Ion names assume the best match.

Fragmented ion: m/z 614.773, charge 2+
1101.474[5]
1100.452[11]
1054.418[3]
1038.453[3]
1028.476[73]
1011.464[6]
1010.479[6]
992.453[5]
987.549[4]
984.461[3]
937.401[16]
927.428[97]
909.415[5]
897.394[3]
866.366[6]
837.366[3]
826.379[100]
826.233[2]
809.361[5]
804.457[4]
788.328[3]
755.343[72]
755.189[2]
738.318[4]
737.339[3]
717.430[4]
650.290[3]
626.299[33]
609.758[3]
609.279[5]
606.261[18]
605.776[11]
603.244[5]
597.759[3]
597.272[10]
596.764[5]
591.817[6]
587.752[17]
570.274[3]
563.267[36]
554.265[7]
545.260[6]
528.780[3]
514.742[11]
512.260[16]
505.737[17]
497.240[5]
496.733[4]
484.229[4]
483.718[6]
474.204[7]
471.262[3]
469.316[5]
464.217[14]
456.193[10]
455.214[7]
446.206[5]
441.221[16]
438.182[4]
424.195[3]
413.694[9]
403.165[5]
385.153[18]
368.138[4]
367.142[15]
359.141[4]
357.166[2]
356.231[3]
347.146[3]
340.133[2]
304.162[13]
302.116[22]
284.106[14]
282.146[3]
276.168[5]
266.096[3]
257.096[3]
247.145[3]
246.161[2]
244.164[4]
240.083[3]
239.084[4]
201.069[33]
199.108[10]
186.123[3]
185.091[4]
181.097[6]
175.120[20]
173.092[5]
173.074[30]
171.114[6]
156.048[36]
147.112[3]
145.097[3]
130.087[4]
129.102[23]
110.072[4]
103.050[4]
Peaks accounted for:
ion	m/z
imm H	110.072
internal-TA-CO	145.097
internal-PT-CO	171.114
a2	173.074
internal-TA	173.092
y1	175.120
internal-PT-H2O	181.097
internal-PT	199.108
b2	201.069
b3-H2O	284.106
b3	302.116
y2	304.162
b4-H2O	385.153
b4	403.165
y7++	413.694
y3-NH3	424.195
y3	441.221
a5	446.206
y8-H2O++	455.214
b5-H2O	456.193
y8++	464.217
b5	474.204
y9-H2O++	505.737
y4	512.260
y9++	514.742
y10-H2O++	554.265
y10++	563.267
b6	603.244
parent-NH3++	606.261
y5-NH3	609.279
y5	626.299
y6-H2O	737.339
y6-NH3	738.318
y6	755.343
b8	788.328
y7-NH3	809.361
y7	826.379
y8-H2O	909.415
y8	927.428
y9	1028.476
b10	1054.418
Likeliest peptide: CPTTAENAHER
Assignment confidence: 99%
Modifications: none
Calculated monoisotopic mass: 1227.5302 Da
Source protein: Beta-ketoacyl-[acyl-carrier-protein] synthase III (fabH, B2UPJ0)
Residues: 213-223
Neutral mass: 1227.531 Da
Order not fixed by the main ion series: none

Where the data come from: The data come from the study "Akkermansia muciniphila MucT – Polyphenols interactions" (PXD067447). The sample originates from Akkermansia muciniphila ATCC BAA-835. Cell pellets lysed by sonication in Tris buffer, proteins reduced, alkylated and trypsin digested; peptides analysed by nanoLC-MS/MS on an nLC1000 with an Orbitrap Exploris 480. Protein digestion was performed with trypsin. Instrument and fragmentation method: Orbitrap Exploris 480, HCD.